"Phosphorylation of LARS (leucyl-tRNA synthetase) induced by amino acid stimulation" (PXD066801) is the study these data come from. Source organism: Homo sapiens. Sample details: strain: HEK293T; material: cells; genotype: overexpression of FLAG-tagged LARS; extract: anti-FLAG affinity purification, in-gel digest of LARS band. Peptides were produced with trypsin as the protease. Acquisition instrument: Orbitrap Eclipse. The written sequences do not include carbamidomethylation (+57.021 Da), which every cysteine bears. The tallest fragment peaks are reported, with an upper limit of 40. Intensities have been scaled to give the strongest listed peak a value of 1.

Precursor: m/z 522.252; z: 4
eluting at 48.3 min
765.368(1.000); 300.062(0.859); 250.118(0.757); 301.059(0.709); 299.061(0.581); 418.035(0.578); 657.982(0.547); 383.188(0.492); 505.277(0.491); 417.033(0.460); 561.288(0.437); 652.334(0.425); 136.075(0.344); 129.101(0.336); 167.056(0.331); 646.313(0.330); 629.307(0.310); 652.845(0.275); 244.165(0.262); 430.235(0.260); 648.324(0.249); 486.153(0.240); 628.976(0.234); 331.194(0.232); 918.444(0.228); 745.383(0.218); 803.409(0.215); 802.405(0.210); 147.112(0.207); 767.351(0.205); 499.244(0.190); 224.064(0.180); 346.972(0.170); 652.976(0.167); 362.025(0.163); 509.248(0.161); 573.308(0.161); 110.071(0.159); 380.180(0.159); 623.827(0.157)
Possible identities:
- GGSGSHNWGTVKDELTESPK [very strong, 99%]
Formula: C88H136N26O33; Monoisotopic mass: 2084.9763 Da; Explained intensity: 33%; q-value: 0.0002; Taxon: Homo sapiens; Observed mass: 2084.979 Da; Order not fixed by the main ion series: G4-H6, V11-K12, E14-L15, T16-E17
Fragment annotation: 147.11 [y1], 244.17 [y2], 331.19 [y3], 561.29 [y5], 803.41 [y7], 918.44 [y8], 573.31 [y10^2+], 623.83 [y11^2+], 652.33 [y12^2+], 745.38 [y13^2+], 802.41 [y14^2+], 628.98 [y17^3+], 657.98 [y18^3+], 509.25 [b15^3+], 129.10 [y1-H2O], 110.07 [imm. H], 629.31 [y17^3+ iso1]